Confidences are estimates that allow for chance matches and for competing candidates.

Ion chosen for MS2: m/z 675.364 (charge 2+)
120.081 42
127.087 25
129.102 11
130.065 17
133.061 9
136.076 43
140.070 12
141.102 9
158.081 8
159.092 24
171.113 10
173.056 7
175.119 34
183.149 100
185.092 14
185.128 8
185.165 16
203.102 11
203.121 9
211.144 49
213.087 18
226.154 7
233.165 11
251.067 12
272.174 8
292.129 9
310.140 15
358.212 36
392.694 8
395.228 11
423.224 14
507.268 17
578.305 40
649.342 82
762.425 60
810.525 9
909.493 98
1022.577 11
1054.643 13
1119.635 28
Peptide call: ETPIFIAAFQGR, 0.99
Theoretical neutral mass: 1348.7139 Da
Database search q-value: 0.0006
Organism: Salpingoeca rosetta
Measured neutral mass: 1348.713 Da
Stretches of unproven order: E1-T2, F9-G11
Fragment ions: 175.119 [y1] | 507.268 [y4] | 578.305 [y5] | 649.342 [y6] | 762.425 [y7] | 909.493 [y8] | 1022.577 [y9] | 1119.635 [y10] | 213.087 [b2-H2O] | 310.140 [b3-H2O] | 423.224 [b4-H2O] | 203.102 [a2] | 183.149 [internal-PI-CO] | 185.128 [internal-IA] | 211.144 [internal-PI] | 358.212 [internal-PIF] | 120.081 [imm(F)]

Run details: Photoaffinity probe (7.5 µM) labelling with UV crosslinking, then click chemistry to biotin-TAMRA. Streptavidin enrichment with on-bead trypsin/Lys-C digestion, or in-gel digestion. Nano-LC on a 50 cm C18 column, DDA on Q Exactive Plus/HF. For digestion, trypsin was used.